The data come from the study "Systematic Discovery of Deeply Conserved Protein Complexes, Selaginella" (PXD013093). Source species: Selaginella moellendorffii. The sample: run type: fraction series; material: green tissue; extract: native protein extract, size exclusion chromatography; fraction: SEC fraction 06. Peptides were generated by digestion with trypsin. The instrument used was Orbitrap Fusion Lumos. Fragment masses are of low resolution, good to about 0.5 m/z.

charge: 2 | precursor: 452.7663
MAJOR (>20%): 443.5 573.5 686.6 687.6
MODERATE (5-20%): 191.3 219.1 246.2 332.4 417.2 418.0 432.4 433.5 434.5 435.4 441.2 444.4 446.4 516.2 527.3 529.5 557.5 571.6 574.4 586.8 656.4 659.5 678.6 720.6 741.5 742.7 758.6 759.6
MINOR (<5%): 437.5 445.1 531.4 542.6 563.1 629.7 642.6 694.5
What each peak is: 191.3 [a2] | 246.2 [y2] | 332.4 [b3] | 446.4 [b4] | 573.5 [y5] | 574.4 [y5 isotope] | 642.6 [b6-NH3] | 659.5 [b6] | 686.6 [y6] | 687.6 [y6 isotope] | 741.5 [b7-NH3] | 742.7 [b7-NH3 isotope] | 758.6 [b7] | 759.6 [b7 isotope]
Sequence: AFINNVVK - very high, 99%
Mods: none | Formula: C42H69N11O11 | Calculated monoisotopic mass: 903.5178 Da | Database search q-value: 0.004 | Order not fixed by the main ion series: A1-F2, N5-V6